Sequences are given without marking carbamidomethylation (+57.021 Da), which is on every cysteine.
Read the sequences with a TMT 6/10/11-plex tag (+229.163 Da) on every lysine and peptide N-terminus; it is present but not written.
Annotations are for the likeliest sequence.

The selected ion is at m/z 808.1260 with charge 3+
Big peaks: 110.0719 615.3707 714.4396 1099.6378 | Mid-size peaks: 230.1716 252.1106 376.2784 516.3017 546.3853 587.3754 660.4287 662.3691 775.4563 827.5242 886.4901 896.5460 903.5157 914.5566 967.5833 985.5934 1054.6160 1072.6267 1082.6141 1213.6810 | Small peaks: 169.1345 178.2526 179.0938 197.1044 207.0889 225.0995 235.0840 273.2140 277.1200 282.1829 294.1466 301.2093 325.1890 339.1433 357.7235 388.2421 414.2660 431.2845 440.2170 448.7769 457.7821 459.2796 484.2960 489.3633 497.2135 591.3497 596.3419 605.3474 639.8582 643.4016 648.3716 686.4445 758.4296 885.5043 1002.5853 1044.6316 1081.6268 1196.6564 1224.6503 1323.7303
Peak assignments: imm(H) 110.07 | int SH-CO 197.10 | int SH-H2O 207.09 | int SH 225.10 | cleaved tag 230.17 | int HN 252.11 | a1 273.21 | b1 301.21 | int PVQ 325.19 | int SHN 339.14 | y1 376.28 | b2 388.24 | a3 431.28 | int PVQD 440.22 | b3 459.28 | y2 489.36 | b4 516.30 | y3 546.39 | a5 587.38 | b11-H2O(2+) 596.34 | b11(2+) 605.35 | b5 615.37 | y4-NH3 643.40 | y4 660.43 | b12(2+) 662.37 | a6 686.44 | b6 714.44 | y5-NH3 758.43 | y5 775.46 | b7 827.52 | y6-H2O 885.50 | y6-NH3 886.49 | b8-H2O 896.55 | y6 903.52 | b8 914.56 | b9-H2O 967.58 | b9 985.59 | y7 1002.59 | a10 1044.63 | b10-H2O 1054.62 | b10 1072.63 | y8-H2O 1081.63 | y8-NH3 1082.61 | y8 1099.64 | y9-NH3 1196.66 | y9 1213.68 | b12 1323.73
Best candidate: ASAGVVISASHNPVQDNGIK 99%
Formula: C99[13C]8H178N28[15N]2O33 | Precursor error: +7.4 ppm | Matched intensity: 91% | Protein: Phosphoglucosamine mutase (glmM, Q24NW7) | Stretches of unproven order: none

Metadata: The material is from Desulfitobacterium hafniense DCB-2. Sample conditions: strain: DCB-2; material: cells; extract: OFF-Gel peptide fraction; fraction: 09. Digestion of the proteins employed trypsin. Acquired on Orbitrap Fusion Lumos with HCD.